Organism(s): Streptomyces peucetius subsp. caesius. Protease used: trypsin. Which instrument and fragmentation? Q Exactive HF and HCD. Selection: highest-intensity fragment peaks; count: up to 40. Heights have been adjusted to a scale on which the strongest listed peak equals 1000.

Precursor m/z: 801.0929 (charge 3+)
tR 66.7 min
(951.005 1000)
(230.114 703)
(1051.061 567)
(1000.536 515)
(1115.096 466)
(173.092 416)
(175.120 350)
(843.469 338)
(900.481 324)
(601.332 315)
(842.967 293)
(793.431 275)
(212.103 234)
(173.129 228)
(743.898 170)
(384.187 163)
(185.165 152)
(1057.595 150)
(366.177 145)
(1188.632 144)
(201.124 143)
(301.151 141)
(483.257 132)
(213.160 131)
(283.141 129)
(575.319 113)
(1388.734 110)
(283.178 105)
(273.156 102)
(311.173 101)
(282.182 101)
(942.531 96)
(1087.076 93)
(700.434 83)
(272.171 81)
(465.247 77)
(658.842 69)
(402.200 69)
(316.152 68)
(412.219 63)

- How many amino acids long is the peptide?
  Peptide length = 23 residues.

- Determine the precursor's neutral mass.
  The calculation (m/z − 1.00728) × 3 returns 2400.257 Da.

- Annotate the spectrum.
  175.12 is y1; 575.32 is y5; 601.33 is y10 2+; 658.84 is y11 2+; 743.90 is y13 2+; 793.43 is y14 2+; 842.97 is y15 2+; 900.48 is y16 2+; 951.01 is y17 2+; 1000.54 is y18 2+; 1051.06 is y19 2+; 1115.10 is y21 2+; 173.09 is b2; 230.11 is b3; 301.15 is b4; 402.20 is b5; 212.10 is b3-H2O; 283.14 is b4-H2O; 384.19 is b5-H2O; 483.26 is b6-H2O; 273.16 is a4; 173.13 is int TV-CO; 201.12 is int TV; 316.15 is int VTD; 843.47 is y15 2+ 13C

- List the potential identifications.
  TAGATVTDVVAVDLERVESAIER
Confidence: high

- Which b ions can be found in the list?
  b2, b3, b4 and b5.

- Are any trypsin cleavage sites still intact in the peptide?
  The enzyme failed to cut after R16, giving a count of 1.

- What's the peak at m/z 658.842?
  mz=658.842; ion=y11 2+; description=the last 11 residues (DLERVESAIER), charge 2+